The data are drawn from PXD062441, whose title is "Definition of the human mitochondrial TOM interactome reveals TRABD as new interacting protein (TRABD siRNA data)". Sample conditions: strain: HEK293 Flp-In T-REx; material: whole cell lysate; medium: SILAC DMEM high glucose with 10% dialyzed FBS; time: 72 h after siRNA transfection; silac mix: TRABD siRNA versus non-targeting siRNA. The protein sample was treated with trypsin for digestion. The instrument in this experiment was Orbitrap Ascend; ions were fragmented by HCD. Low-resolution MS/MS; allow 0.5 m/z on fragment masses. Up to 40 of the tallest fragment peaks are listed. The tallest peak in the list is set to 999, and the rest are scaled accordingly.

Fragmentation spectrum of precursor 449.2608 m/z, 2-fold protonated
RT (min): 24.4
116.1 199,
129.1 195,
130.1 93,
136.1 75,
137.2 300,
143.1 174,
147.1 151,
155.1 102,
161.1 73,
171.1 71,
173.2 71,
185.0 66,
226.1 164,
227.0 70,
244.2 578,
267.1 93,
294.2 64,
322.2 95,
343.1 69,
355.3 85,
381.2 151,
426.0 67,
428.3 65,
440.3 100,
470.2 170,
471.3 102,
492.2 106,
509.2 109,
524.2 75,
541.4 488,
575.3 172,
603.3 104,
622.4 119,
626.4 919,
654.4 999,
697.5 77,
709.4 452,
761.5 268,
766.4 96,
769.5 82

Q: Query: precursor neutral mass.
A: 896.507 Da, which is the difference m/z − 1.00728 multiplied by 2.

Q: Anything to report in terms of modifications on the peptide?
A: Reportable modification: yes; a heavy SILAC label on K1 and a heavy SILAC label on K7.

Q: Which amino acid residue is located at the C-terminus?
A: K, lysine.

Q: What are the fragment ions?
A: 155.1 (y1 +K(+8)), 355.3 (y3 +TV), 575.3 (y5 +GY), 761.5 (y6 +W), 381.2 (y6^2+), 137.2 (y1-H2O), 626.4 (b5-H2O), 440.3 (precursor-H2O^2+), 136.1 (imm Y)

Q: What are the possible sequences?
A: K(+8)WGYTVK(+8)
Estimated probability: 99%
Alternative assignments: none

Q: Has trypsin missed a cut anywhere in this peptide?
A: None were missed.

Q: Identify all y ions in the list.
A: y1, y3, y5 and y6.

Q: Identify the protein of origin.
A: Ornithine aminotransferase, mitochondrial (OAT, P04181), residues 155 to 161.